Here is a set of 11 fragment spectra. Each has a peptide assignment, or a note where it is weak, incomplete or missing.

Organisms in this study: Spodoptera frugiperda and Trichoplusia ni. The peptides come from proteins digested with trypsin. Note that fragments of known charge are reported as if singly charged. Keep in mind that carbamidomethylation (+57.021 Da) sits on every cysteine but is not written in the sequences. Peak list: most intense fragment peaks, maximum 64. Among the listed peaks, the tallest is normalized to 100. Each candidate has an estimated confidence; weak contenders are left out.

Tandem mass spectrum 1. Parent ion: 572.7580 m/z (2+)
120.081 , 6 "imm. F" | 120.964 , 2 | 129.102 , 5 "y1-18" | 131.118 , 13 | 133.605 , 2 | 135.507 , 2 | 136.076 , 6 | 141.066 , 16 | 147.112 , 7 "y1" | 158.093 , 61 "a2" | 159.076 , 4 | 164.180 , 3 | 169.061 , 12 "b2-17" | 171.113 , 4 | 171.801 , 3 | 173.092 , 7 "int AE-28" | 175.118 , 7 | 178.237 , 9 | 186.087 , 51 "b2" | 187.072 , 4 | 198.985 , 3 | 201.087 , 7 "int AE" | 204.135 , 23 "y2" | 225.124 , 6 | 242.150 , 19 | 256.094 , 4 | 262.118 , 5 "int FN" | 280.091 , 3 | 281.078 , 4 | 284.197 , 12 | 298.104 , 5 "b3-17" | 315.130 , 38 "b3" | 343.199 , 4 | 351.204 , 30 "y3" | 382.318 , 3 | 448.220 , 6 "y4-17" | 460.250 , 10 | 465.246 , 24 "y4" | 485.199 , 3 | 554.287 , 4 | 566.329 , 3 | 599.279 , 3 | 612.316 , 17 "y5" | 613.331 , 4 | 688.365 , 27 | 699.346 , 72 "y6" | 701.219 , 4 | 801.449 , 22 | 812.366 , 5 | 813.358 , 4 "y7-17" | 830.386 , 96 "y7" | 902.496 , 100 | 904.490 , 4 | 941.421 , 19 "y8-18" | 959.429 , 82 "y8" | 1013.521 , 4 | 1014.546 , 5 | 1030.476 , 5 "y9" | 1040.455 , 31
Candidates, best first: {"NAEMSFNFGK": "99%"}
Theoretical neutral mass: 1143.5019 Da
Cleavages seen: 9 of 9

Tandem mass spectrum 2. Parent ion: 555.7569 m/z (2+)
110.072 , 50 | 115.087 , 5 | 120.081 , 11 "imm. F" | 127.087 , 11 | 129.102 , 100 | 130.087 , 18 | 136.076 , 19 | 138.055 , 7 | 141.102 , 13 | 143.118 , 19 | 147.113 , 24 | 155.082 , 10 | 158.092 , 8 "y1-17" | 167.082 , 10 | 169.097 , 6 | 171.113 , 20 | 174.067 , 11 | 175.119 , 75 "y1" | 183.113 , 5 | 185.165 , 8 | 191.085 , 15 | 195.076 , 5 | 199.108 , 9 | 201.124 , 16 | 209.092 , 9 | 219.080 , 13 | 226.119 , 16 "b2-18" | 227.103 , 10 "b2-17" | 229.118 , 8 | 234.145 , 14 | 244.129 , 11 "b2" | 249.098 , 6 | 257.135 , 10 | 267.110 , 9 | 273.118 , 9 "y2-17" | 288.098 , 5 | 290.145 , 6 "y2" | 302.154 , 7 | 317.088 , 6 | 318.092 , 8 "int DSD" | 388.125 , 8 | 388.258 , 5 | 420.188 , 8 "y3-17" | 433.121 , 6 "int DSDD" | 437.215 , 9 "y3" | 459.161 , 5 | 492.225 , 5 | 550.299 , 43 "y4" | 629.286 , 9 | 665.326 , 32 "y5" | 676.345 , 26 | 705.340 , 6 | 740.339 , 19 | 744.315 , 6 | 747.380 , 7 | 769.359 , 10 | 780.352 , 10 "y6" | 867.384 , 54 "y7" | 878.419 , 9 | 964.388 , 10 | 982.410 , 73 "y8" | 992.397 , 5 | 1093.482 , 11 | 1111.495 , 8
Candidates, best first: {"KDSDDLFDR": "99%"}
Theoretical neutral mass: 1109.4989 Da
Cleavages seen: 8 of 8

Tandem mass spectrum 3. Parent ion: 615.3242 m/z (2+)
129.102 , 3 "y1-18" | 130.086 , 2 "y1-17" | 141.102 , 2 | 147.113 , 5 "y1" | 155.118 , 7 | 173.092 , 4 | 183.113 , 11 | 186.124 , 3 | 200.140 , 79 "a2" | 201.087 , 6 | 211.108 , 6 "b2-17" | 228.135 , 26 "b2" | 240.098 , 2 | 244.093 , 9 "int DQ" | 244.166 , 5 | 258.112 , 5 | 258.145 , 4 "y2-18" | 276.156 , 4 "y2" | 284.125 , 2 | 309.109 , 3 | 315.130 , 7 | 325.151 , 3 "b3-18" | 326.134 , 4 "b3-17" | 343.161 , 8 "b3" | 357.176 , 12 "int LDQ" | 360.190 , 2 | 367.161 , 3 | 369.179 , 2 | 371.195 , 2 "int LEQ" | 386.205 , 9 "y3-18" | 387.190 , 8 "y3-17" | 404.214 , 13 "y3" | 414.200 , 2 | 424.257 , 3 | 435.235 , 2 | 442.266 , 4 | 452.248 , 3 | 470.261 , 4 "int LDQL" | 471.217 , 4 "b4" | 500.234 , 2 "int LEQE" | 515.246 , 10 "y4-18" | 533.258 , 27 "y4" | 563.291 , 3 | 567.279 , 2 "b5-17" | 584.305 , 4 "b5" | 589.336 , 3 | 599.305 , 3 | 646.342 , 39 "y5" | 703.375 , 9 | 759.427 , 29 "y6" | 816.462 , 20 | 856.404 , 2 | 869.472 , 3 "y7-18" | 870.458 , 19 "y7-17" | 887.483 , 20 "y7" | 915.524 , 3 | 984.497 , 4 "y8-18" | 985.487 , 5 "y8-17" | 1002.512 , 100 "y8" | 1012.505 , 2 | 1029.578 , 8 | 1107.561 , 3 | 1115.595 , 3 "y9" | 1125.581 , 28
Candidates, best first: {"NLDQLLEQEK": "55%", "NLDQLIEQEK": "45%"}

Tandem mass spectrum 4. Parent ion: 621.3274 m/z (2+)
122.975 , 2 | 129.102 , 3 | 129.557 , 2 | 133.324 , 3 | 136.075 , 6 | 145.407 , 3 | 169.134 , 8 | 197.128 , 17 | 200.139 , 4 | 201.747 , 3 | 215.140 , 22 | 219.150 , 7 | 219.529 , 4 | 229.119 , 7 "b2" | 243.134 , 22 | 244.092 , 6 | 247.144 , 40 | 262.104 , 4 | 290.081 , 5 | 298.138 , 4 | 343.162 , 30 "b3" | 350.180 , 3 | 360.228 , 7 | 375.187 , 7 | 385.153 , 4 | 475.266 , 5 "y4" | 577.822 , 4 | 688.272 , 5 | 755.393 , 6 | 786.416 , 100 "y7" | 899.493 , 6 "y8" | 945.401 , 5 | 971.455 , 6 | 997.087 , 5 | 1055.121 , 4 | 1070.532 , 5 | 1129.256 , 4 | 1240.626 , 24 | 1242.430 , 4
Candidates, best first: {"LDNLPVDTQAR": "90%"}
Theoretical neutral mass: 1240.6412 Da
Cleavages seen: 4 of 10

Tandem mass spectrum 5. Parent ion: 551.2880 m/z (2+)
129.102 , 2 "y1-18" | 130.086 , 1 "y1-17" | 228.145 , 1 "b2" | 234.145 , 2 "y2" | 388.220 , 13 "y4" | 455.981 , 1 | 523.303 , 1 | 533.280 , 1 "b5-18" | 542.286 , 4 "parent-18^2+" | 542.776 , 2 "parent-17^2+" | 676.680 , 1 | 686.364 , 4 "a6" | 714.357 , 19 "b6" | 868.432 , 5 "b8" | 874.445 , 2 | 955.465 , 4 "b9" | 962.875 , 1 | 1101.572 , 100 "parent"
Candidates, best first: {"RAPPEYPGSK": "90%"}
Theoretical neutral mass: 1100.5615 Da
Cleavages seen: 4 of 9

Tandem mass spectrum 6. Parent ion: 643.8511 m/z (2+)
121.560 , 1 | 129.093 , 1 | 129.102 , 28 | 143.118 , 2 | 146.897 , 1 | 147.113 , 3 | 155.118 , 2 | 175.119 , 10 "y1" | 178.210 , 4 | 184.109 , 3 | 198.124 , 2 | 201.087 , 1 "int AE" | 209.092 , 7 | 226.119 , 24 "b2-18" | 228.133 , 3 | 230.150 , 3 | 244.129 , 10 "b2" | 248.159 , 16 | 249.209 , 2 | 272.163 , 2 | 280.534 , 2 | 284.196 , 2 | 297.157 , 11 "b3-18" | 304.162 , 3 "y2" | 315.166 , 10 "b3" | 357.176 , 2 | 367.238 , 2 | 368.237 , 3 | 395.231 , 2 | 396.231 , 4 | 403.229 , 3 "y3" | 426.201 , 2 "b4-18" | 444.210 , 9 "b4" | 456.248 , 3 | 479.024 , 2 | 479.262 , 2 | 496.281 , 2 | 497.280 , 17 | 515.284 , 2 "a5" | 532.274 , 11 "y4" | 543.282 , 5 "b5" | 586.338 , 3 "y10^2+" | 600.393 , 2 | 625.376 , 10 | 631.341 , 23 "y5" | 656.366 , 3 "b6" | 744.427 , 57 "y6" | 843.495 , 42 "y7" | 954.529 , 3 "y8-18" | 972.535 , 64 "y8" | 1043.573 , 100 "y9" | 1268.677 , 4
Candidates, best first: {"DKAEVLVEVER": "99%"}
Theoretical neutral mass: 1285.6878 Da
Cleavages seen: 10 of 10

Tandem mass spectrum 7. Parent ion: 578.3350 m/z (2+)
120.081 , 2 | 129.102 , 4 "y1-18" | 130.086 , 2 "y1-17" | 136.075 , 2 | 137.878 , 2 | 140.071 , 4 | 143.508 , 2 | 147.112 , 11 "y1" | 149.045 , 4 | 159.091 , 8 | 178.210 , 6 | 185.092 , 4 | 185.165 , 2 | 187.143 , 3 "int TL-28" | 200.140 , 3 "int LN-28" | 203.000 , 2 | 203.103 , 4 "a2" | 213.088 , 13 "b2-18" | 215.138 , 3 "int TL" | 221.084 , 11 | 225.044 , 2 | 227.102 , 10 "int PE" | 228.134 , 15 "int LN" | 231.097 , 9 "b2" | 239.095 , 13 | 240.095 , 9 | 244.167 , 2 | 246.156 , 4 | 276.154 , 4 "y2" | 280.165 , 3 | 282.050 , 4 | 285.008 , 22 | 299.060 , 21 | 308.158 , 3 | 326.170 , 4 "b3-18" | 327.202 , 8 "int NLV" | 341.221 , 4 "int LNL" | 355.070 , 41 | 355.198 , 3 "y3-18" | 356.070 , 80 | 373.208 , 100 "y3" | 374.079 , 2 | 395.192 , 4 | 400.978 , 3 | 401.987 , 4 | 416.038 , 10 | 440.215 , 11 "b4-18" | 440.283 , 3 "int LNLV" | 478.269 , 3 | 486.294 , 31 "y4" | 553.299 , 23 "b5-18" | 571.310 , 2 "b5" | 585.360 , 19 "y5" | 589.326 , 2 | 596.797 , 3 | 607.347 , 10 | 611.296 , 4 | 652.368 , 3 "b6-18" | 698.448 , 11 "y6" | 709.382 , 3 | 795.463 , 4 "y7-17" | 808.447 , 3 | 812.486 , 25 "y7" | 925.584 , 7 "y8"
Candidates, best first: {"ETLNLVIPEK": "99%"}
Theoretical neutral mass: 1154.6547 Da
Cleavages seen: 8 of 9

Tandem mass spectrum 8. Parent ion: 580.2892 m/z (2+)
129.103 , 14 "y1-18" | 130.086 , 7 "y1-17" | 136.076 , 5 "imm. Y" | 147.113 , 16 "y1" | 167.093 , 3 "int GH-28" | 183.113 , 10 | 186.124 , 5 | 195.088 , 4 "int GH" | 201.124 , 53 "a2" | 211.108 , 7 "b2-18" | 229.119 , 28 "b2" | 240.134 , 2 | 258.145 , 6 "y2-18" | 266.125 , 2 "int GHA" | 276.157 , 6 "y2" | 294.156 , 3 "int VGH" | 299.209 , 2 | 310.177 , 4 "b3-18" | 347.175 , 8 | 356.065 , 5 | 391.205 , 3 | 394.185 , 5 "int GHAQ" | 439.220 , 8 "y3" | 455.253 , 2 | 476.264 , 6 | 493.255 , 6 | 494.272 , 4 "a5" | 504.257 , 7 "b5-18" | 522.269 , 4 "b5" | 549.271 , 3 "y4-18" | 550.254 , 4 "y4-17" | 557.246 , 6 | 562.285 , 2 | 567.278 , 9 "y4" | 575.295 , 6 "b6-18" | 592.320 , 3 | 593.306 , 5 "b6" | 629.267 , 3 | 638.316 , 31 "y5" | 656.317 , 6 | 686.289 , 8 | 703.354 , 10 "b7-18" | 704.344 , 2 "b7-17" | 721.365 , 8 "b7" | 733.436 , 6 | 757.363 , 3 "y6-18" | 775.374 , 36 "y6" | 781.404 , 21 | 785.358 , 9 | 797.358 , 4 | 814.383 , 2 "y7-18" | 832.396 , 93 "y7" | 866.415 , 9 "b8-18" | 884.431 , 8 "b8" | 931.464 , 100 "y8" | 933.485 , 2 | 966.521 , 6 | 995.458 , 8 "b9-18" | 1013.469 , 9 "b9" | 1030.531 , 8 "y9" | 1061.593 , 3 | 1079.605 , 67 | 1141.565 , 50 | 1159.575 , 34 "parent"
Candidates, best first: {"EVVGHAQYEK": "99%"}
Theoretical neutral mass: 1158.5669 Da
Cleavages seen: 9 of 9

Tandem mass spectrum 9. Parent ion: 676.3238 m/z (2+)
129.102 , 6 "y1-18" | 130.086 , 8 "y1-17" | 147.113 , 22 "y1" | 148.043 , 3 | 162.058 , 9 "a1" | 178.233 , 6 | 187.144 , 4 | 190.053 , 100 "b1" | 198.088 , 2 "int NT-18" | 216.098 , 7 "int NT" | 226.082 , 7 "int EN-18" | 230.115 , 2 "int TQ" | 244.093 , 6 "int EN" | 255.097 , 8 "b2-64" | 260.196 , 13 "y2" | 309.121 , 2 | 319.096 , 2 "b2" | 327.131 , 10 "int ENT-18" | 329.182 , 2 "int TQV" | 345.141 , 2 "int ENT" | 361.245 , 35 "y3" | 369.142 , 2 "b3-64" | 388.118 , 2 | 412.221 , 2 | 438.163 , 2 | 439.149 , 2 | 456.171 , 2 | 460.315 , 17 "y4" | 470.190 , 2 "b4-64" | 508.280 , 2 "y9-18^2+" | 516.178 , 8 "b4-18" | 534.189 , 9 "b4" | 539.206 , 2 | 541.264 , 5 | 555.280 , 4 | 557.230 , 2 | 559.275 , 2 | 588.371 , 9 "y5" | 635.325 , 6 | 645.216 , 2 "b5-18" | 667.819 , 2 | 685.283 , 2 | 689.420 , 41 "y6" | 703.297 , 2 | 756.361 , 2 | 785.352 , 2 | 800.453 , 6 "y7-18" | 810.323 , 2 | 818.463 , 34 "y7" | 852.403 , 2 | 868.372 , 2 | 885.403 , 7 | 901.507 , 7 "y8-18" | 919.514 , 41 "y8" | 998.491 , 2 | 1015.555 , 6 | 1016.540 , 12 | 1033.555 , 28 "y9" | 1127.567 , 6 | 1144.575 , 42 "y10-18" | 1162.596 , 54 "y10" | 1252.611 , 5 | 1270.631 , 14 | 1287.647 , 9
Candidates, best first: {"[Acetyl]-M[Oxidation]ENTETQVTIK": "99%"}
Theoretical neutral mass: 1350.6337 Da
Cleavages seen: 10 of 10

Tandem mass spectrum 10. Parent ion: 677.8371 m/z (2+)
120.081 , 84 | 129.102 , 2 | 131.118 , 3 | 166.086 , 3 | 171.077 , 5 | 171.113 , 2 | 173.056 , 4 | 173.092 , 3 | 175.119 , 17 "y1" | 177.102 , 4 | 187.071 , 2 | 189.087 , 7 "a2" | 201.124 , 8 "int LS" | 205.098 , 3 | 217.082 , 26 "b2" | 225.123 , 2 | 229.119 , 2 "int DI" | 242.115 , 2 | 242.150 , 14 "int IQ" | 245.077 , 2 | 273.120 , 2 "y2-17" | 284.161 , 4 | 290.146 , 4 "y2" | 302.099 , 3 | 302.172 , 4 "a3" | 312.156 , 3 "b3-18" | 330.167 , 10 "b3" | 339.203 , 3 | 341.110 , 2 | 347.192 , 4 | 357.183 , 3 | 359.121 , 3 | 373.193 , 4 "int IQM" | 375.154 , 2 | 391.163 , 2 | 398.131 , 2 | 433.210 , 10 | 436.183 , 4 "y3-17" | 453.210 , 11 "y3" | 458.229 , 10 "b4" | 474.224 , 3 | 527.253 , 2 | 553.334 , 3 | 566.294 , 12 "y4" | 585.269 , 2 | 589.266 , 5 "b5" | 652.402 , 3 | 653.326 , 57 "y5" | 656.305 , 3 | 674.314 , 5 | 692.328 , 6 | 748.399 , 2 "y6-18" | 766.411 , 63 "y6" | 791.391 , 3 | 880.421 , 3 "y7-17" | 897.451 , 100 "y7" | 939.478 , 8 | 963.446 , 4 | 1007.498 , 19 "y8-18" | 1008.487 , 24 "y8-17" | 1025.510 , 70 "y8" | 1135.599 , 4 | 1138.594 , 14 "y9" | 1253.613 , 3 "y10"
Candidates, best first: {"TDIQMLSLYDR": "99%"}
Theoretical neutral mass: 1353.6599 Da
Cleavages seen: 10 of 10

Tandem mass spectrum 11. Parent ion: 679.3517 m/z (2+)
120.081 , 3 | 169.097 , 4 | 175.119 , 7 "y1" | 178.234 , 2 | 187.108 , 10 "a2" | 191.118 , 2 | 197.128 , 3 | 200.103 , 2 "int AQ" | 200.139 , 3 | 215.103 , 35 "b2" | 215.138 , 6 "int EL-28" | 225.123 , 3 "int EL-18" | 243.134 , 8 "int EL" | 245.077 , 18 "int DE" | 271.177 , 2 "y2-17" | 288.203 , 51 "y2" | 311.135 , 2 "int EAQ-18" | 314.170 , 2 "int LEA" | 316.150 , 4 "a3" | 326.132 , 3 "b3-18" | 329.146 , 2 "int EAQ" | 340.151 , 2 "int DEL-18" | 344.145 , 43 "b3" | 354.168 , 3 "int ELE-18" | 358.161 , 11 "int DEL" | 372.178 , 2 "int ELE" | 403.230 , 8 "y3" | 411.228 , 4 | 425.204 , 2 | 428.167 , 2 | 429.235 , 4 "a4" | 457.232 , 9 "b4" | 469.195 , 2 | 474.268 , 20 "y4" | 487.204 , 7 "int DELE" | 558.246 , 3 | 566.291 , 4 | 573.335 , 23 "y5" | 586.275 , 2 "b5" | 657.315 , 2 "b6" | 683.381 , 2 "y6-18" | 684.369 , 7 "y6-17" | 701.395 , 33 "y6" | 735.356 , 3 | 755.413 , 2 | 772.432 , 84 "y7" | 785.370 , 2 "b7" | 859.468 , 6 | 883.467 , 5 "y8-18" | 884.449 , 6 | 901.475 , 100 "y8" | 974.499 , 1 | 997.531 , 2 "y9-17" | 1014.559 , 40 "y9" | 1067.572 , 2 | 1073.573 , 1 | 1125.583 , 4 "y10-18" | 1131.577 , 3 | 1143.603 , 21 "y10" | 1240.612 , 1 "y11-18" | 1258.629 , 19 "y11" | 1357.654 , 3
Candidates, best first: {"VDELEAQVADLR": "99%"}
Theoretical neutral mass: 1356.6885 Da
Cleavages seen: 11 of 11